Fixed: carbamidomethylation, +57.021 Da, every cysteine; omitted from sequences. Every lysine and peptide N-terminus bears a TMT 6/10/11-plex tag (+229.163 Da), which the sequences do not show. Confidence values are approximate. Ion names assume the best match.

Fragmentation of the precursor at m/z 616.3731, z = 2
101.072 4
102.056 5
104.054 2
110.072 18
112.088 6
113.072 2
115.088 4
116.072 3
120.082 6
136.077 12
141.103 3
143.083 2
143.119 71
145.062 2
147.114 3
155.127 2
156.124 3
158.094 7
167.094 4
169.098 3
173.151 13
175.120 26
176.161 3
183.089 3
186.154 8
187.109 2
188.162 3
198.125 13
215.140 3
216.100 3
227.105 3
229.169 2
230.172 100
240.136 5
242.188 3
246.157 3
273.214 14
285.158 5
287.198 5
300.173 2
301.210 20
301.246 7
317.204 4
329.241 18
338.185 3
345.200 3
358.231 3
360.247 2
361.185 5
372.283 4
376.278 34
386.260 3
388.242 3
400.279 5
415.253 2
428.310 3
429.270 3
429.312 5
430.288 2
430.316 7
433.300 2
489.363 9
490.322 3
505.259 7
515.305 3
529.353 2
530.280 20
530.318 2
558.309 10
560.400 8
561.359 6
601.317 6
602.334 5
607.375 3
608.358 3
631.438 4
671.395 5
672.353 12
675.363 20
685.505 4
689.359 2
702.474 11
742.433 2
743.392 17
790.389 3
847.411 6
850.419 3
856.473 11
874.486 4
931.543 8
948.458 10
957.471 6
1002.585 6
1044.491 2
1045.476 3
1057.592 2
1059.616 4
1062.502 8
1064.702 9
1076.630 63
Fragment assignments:
230.172 → whole tag
273.214 → a1
301.210 → b1
358.231 → b2
376.278 → y1
415.253 → b3
489.363 → y2
530.280 → b4
560.400 → y3
601.317 → b5
607.375 → p-H2O 2+
631.438 → y4
672.353 → b6
702.474 → y5
743.392 → b7
856.473 → b8
931.543 → y8
Rank 1: AGGDAAAIK
Confidence in the match: 90%
Lower-ranked matches: AGGDAAALK, 10%
Leucine and isoleucine cannot be told apart here.
Calculated monoisotopic mass: 1230.7338 Da | Mass error: -1.7 ppm | Intensity explained: 34% | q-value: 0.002 | Species: Cupriavidus necator | Precursor neutral mass: 1230.732 Da | Order not shown by the fragments: none

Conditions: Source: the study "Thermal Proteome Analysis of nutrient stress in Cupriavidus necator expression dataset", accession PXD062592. The sample analysed here came from Cupriavidus necator H16. Sample conditions: strain: H16; material: cells. Digestion enzyme: trypsin. The experiment used Q Exactive as its mass spectrometer. Fragments with a clear isotope pattern were recalculated as singly charged ions.